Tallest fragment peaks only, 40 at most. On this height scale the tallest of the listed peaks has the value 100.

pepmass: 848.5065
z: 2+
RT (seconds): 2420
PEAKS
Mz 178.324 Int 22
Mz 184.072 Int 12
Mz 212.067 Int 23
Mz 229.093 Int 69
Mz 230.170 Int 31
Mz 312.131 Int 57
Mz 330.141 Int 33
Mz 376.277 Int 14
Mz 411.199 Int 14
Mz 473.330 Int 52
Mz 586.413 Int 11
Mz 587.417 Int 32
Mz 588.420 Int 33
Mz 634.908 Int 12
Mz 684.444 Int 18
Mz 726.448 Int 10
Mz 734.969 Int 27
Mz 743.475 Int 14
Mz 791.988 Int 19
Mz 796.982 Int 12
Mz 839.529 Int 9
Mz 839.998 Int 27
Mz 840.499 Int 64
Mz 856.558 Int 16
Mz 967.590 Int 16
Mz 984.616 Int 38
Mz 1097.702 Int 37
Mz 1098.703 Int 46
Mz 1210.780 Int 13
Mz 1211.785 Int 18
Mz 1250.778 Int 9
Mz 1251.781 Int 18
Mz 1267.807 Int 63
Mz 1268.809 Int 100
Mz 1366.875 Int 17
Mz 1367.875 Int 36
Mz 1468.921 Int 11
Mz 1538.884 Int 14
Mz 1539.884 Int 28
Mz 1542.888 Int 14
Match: NNTVGLIQLNRPK(tmt)
Confidence: 0.99
Could also be: n/a
Calculated mass: 1694.9994 Da; Mass error: -0.6 ppm; Explained intensity: 56%; Protein: Enoyl-CoA hydratase, mitochondrial (ECHS1, P30084); Position in protein: 44-56; Taxon: Homo sapiens; Neutral mass: 1694.998 Da
Fragment annotation: 376.28 (y1) | 473.33 (y2) | 743.48 (y4) | 856.56 (y5) | 984.62 (y6) | 1097.70 (y7) | 1210.78 (y8) | 1267.81 (y9) | 1366.88 (y10) | 229.09 (b2) | 330.14 (b3) | 726.45 (y4-NH3) | 839.53 (y5-NH3) | 967.59 (y6-NH3) | 1250.78 (y9-NH3) | 212.07 (b2-NH3) | 312.13 (b3-H2O) | 411.20 (b4-H2O) | 840.00 (prec-NH3 2+) | 230.17 (tag ion) | 1098.70 (y7 13C) | 1211.79 (y8 13C)

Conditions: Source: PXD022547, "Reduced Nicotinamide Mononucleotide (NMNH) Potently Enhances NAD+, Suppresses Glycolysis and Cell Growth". Biological source: Homo sapiens. Sample conditions: material: cultured cells. Proteins were cut into peptides with trypsin. The fragmentation method was HCD, and the measurements were made on Orbitrap Fusion Lumos.